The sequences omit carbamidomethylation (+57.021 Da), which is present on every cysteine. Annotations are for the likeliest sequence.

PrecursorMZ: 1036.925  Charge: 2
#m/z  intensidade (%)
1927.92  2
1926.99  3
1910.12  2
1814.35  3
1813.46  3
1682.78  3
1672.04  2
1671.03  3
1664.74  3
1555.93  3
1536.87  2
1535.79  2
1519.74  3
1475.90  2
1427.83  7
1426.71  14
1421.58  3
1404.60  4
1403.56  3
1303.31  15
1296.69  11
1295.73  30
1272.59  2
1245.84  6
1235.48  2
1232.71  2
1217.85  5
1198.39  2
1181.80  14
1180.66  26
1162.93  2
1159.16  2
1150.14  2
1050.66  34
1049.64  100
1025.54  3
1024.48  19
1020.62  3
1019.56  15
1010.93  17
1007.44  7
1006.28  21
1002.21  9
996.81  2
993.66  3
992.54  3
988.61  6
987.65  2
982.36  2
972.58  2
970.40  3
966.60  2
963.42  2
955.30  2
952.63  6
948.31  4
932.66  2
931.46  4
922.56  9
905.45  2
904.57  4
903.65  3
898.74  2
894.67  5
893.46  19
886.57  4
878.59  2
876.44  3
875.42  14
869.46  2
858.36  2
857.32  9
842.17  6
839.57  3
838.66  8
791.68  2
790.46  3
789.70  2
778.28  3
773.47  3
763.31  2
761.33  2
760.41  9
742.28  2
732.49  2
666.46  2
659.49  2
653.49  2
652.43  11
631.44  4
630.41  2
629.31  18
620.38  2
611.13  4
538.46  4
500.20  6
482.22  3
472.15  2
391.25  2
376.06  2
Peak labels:
1049.64,y8
1050.66,y8 M+1
1295.73,y10
1180.66,y9
1006.28,b9-H2O
1024.48,b9
893.46,b8 or y14++
629.31,b6-H2O
875.42,b8-H2O
1181.80,y9 M+1
1426.71,y11
652.43,y5
1296.69,y10 M+1
760.41,b7-H2O
838.66,y6
1007.44,b9-H2O M+1
1427.83,y11 M+1
500.20,b5-H2O
952.63,y7
538.46,y4
1404.60,b12-NH3
1555.93,y12
778.28,b7
876.44,b8-H2O M+1
1682.78,b14
839.57,y6 M+1
1025.54,b9 M+1
1421.58,b12
1403.56,b12-H2O
1664.74,b14-H2O
630.41,b6-H2O M+1
1535.79,b13
1536.87,b13 M+1
653.49,y5 M+1
Top hit: EGTDDEMDMPNWNFMLK (99%)
Molecular formula: C88H129N21O31S3
Theoretical neutral mass: 2071.8325 Da
Explained intensity: 64%
Bond coverage: 10 of 16
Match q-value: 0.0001
Protein: D-alanyl-D-alanine carboxypeptidase DacA (dacA, P08750)
Taxon: Bacillus subtilis
Neutral mass: 2071.835 Da

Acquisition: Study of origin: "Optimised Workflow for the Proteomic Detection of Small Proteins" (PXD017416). The sample derives from Bacillus subtilis subsp. subtilis str. 168. Sample conditions: strain: 168 trp+; material: cells; extract: trypsin digest; method: LTQ Orbitrap Elite, CID. Digest: trypsin. Fragmentation mode: CID. MS2 resolution: low (0.5 m/z tolerance).